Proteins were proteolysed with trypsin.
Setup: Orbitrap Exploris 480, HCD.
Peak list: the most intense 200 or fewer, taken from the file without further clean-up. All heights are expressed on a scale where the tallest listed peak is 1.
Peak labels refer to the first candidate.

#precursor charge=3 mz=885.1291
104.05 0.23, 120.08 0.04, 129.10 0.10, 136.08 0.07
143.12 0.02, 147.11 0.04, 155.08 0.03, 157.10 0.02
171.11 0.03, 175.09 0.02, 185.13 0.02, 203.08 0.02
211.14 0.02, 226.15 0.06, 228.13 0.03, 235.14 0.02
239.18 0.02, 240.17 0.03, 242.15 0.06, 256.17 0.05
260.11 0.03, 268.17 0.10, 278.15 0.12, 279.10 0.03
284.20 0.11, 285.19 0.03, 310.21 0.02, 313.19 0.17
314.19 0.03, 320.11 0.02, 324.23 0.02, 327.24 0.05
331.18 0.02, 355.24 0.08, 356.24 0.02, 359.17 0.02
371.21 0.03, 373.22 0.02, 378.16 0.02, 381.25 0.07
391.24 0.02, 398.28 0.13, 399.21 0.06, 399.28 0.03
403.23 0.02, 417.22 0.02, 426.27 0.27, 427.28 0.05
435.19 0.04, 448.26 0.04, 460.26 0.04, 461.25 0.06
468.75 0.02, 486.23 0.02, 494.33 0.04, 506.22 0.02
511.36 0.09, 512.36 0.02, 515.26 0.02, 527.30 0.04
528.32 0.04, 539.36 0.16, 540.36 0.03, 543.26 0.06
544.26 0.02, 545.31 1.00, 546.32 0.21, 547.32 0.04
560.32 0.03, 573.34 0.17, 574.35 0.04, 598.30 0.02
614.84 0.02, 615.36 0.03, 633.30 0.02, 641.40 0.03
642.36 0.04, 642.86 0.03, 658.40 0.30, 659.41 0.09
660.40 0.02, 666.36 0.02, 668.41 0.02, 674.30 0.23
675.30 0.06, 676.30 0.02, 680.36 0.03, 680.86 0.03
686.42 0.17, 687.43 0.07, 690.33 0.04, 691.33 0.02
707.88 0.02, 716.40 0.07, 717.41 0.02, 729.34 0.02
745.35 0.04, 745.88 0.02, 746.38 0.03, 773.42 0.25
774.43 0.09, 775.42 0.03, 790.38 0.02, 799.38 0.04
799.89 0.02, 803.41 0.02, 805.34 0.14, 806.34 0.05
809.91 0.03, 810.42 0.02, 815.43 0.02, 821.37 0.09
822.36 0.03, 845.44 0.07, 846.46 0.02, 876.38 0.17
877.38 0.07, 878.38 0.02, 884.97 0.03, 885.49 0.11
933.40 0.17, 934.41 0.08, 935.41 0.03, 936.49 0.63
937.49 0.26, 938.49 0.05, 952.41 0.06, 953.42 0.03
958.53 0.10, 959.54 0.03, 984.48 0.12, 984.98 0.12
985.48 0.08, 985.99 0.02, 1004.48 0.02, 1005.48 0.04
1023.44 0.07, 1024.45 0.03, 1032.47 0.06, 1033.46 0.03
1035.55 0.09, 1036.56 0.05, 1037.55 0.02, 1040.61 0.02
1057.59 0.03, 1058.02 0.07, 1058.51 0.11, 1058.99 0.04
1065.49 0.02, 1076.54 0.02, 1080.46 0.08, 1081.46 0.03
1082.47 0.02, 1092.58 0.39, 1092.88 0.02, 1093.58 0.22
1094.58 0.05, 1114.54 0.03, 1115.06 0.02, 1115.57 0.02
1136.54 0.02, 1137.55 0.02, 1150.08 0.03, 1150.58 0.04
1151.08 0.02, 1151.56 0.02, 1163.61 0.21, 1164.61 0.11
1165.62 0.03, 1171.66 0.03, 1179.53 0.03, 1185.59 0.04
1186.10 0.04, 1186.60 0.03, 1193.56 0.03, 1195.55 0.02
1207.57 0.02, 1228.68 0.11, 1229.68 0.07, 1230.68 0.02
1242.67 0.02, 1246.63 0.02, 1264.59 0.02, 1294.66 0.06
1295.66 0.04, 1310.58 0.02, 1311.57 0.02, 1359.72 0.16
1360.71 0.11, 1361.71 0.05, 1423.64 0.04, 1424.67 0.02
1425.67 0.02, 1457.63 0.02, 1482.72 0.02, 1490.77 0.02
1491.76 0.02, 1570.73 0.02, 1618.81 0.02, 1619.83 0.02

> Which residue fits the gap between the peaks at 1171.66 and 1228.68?
The gap is 57.02, which matches glycine (G), residue mass 57.02.

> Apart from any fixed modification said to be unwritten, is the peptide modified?
No modification to report.

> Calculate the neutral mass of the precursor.
Computed: 2652.365 Da. Method: (m/z − 1.00728) × 3.

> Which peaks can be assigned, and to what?
104.05 imm M | 120.08 imm F | 129.10 y1-H2O | 136.08 imm Y | 143.12 a2 | 147.11 y1 | 155.08 int(PG) | 157.10 int(GV) | 171.11 b2 | 175.09 int(MA-CO) | 185.13 int(IA) | 203.08 int(MA) | 211.14 int(IP) | 226.15 int(PK) | 228.13 int(AGV) | 242.15 int(GIA) | 256.17 int(IAA) | 260.11 int(MAG) | 268.17 int(IPG) | 278.15 y2 | 279.10 int(YD) | 284.20 b3 | 313.19 int(GIAA) | 314.19 int(GIAA) iso1 | 320.11 int(MGM) | 327.24 a4 | 355.24 b4 | 373.22 int(FPK) | 378.16 int(VYD) | 381.25 int(IPGI) | 391.24 y3 | 398.28 a5 | 399.21 int(PGIM) | 399.28 a5 iso1 | 403.23 int(AALF) | 426.27 b5 | 427.28 b5 iso1 | 435.19 int(GVYD) | 448.26 y4 | 468.75 y8++ | 511.36 a6 | 512.36 a6 iso1 | 539.36 b6 | 540.36 b6 iso1 | 543.26 int(PKEMG) | 544.26 int(PKEMG) iso1 | 545.31 y5 | 546.32 y5 iso1 | 547.32 y5 iso2 | 614.84 b12++ | 658.40 y6 | 659.41 y6 iso1 | 668.41 b7-H2O | 674.30 int(PKEMGM) | 675.30 int(PKEMGM) iso1 | 676.30 int(PKEMGM) iso2 | 680.36 b13++ | 680.86 b13++ iso1 | 686.42 b7 | 687.43 b7 iso1 | 745.88 b14++ | 746.38 b14++ iso1 | 773.42 y7 | 774.43 y7 iso1 | 775.42 y7 iso2 | 809.91 b16++ | 810.42 b16++ iso1 | 936.49 y8 | 937.49 y8 iso1 | 938.49 y8 iso2 | 984.48 y18++ | 984.98 y18++ iso1 | 985.48 y18++ iso2 | 1035.55 y9 | 1036.56 y9 iso1 | 1040.61 b10 | 1058.02 y19++ | 1058.51 y19++ iso1 | 1092.58 y10 | 1093.58 y10 iso1 | 1094.58 y10 iso2 | 1114.54 y20++ | 1150.08 y21++ | 1150.58 y21++ iso1 | 1151.08 y21++ iso2 | 1163.61 y11 | 1164.61 y11 iso1 | 1165.62 y11 iso2 | 1171.66 b11 | 1185.59 y22++ | 1186.10 y22++ iso1 | 1186.60 y22++ iso2 | 1228.68 b12 | 1229.68 b12 iso1 | 1230.68 b12 iso2 | 1294.66 y12 | 1295.66 y12 iso1 | 1359.72 b13 | 1360.71 b13 iso1 | 1361.71 b13 iso2 | 1482.72 y14 | 1490.77 b14 | 1491.76 b14 iso1 | 1618.81 b16

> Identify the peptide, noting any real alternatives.
#1 LGIAALFPKEMGMMAGVYDIPGIMK [99%]
Looks chimeric with: MNIGVLNSGGDSPGLNAVIEGVVGAASR, charge 3, m/z 885.45; its peaks: 359.17 b3 | 461.25 y5 | 515.26 b5 | 716.40 y8 | 845.44 y9 | 958.53 y10 | 1242.67 y13